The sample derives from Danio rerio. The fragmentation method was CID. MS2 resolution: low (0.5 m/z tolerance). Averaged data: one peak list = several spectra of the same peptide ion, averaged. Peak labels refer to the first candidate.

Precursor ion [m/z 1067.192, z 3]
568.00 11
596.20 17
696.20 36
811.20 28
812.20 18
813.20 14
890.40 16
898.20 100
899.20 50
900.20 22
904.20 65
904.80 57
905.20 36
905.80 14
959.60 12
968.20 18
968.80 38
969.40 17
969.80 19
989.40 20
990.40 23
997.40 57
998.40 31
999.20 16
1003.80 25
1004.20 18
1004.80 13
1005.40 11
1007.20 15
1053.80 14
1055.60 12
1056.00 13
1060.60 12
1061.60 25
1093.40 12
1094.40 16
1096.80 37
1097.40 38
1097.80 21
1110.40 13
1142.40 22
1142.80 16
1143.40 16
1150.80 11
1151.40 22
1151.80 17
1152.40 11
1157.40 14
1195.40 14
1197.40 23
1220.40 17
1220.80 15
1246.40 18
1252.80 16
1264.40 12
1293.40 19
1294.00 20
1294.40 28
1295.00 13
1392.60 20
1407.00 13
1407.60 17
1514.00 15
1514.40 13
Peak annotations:
568.00,y4
696.20,y5
811.20,y6
898.20,y7
997.40,y8
1110.40,y9
1197.40,y10
904.20,y16++
968.80,y17++
1003.80,y18++
1097.40,y20++
1294.00,y23++
1407.60,y25++
1094.40,b10
1392.60,b13
1151.40,b22++
1252.80,b24++
596.20,b6-H2O
989.40,b9-H2O
990.40,b9-NH3
899.20,y7 13C
998.40,y8 13C
Proposed sequence: ESGINIFFVSVAKPSPEEASLVSDQDFMR - firm, 99%
Modified residues: none; Calculated mass: 3198.5543 Da; Backbone bonds with an ion: 14 of 28; Residues whose order the peaks leave open: E1-I4, N5-I6, F7-V9, P14-A19, D26-R29